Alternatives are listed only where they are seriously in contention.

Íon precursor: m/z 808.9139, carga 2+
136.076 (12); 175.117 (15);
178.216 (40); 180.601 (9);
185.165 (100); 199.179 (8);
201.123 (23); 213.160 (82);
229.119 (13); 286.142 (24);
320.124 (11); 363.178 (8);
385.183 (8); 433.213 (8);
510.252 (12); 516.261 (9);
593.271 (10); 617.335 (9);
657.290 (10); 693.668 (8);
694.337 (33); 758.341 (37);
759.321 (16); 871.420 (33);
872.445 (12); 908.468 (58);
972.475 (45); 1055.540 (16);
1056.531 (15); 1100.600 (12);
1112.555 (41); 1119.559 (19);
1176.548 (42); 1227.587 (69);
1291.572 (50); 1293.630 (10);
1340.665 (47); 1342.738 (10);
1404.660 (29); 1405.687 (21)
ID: LVIDGFTITM[+15.9949]FGMR [98%]
Chemical formula: C73H117N17O20S2
Calculated mass: 1615.8102 Da
Mass error: +1.9 ppm
Share of listed intensity explained: 78%
Cleavages seen: 10 of 13
Neutral mass: 1615.813 Da
Residues the ladder does not order: L1-V2, G5-F6, G12-M13
Interpreted peaks: {"175.117": "y1", "185.165": "a2", "201.123": "int. ID-CO", "213.160": "b2", "229.119": "int. ID", "286.142": "int. IDG", "320.124": "int. DGF", "363.178": "y3", "510.252": "y4", "657.290": "y5", "694.337": "y12-NH3++", "758.341": "y6", "871.420": "y7", "908.468": "y8-CH4SO", "972.475": "y8", "1055.540": "y9-CH4SO", "1112.555": "y10-CH4SO", "1176.548": "y10", "1227.587": "y11-CH4SO", "1291.572": "y11", "1293.630": "b12-H2O", "1340.665": "y12-CH4SO", "1404.660": "y12"}

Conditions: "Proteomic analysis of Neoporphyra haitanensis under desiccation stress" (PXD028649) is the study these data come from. Species: Pyropia haitanensis. Freeze-dried thalli lysed in SDT buffer, acetone-precipitated, trypsin-digested, desalted; peptides fractionated and analysed by nano-LC (Easy-nLC 1200, PepMap C18) MS/MS on an Orbitrap Fusion Lumos; label-free quantification. Proteolytic enzyme: trypsin. The spectra come from Orbitrap Fusion Lumos, and fragmentation was by HCD.